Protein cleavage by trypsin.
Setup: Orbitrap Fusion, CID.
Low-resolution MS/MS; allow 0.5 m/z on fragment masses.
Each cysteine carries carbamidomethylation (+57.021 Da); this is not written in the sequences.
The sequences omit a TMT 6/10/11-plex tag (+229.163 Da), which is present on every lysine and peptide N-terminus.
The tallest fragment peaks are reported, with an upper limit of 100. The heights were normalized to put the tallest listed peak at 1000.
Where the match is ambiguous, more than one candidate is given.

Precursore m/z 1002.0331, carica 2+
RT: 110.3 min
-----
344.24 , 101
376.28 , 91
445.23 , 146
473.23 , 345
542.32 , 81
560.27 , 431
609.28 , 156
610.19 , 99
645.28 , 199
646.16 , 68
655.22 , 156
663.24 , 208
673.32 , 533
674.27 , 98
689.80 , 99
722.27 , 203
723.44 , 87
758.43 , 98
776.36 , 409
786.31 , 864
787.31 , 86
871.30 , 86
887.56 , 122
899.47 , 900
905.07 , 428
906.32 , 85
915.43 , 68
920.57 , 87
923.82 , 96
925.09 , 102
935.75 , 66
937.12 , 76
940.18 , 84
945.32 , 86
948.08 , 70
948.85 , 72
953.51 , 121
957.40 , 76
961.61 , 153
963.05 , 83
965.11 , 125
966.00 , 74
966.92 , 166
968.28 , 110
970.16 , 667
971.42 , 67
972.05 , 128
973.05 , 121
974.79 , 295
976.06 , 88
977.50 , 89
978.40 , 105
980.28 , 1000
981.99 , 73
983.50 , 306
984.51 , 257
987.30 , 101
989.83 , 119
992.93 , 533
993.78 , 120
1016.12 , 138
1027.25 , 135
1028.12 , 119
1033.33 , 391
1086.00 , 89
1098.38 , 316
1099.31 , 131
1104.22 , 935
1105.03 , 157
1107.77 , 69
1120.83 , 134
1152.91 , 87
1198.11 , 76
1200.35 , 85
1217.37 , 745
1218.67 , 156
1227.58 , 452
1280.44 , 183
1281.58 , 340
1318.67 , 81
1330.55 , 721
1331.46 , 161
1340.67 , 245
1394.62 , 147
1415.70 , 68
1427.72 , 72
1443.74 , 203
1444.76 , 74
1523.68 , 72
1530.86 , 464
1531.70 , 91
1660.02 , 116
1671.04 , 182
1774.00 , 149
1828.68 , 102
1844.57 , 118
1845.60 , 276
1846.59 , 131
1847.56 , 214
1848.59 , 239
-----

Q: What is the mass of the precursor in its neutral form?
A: A neutral mass of 2002.052 Da follows from (m/z − 1.00728) × 2.

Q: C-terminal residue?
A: R, that is, arginine.

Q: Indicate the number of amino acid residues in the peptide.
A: Number of residues: 16.

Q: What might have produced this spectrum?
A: NESILLAQEISNEASR
Confidence in the match: confident
Not ruled out: n/a

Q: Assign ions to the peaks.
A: 663.24 = y6, 776.36 = y7, 905.07 = y8, 1033.33 = y9, 1104.22 = y10, 1217.37 = y11, 609.28 = y11(2+), 1330.55 = y12, 1443.74 = y13, 722.27 = y13(2+), 1530.86 = y14, 344.24 = b1, 473.23 = b2, 560.27 = b3, 673.32 = b4, 786.31 = b5, 899.47 = b6, 970.16 = b7, 1098.38 = b8, 1227.58 = b9, 1340.67 = b10, 1427.72 = b11, 1828.68 = b15, 542.32 = b3-H2O, 655.22 = b4-H2O, 953.51 = b7-NH3, 1523.68 = b12-H2O, 445.23 = a2, 758.43 = a5, 871.30 = a6, 992.93 = precursor-H2O(2+), 674.27 = b4 iso1, 787.31 = b5 iso1, 1099.31 = b8 iso1, 1105.03 = y10 iso1, 1331.46 = y12 iso1, 1444.76 = y13 iso1, 1531.70 = y14 iso1

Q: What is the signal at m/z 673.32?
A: The ion b4 accounts for m/z 673.32: the first 4 residues (NESI), charge 1+.

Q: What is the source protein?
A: Ubiquitin carboxyl-terminal hydrolase 9Y (USP9Y, O00507), residues 1217 to 1232.